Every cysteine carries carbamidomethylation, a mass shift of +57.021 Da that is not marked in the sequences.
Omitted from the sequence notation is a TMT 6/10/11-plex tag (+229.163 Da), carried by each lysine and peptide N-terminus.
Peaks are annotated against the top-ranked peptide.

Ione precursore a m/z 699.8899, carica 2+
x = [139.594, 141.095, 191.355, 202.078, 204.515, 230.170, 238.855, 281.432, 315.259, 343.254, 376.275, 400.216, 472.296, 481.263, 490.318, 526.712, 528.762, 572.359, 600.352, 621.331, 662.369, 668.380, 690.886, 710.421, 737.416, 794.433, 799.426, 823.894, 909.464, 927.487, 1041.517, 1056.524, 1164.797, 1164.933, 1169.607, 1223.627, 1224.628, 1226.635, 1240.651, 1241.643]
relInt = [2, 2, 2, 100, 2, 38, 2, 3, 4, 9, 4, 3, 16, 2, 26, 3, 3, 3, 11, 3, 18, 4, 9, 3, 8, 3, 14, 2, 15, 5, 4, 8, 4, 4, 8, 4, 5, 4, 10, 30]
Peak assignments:
* 376.275 = y(1)
* 490.318 = y(2)
* 662.369 = y(4)
* 799.426 = y(5)
* 400.216 = y(5)²⁺
* 927.487 = y(6)
* 1056.524 = y(7)
* 528.762 = y(7)²⁺
* 343.254 = b(1)
* 472.296 = b(2)
* 600.352 = b(3)
* 737.416 = b(4)
* 794.433 = b(5)
* 909.464 = b(6)
* 315.259 = a(1)
* 572.359 = a(3)
* 690.886 = precursor-H2O²⁺
* 230.170 = cleaved tag
Proposed sequence: LEQHGN(+0.98)NK
How sure: high
Mass error: -1.2 ppm | Intensity explained: 49% | Cleavages seen: 7 of 7 | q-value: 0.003 | Measured neutral mass: 1397.765 Da | Order not shown by the fragments: none

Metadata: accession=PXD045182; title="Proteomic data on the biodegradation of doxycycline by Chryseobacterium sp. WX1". The sample was prepared from Chryseobacterium sp. P567. Cells lysed in 8 M urea/1% SDS with sonication, BCA quantified, reduced, alkylated, digested; peptides TMT-labelled, pooled, fractionated by high-pH C18 UPLC; fractions analysed on Orbitrap Exploris 480. Sample details: strain: WX1; material: cells; time: 24 h; medium: doxycycline degradation medium. Digestion: trypsin. The measurements used Orbitrap Exploris 480 as the mass spectrometer and HCD for fragmentation.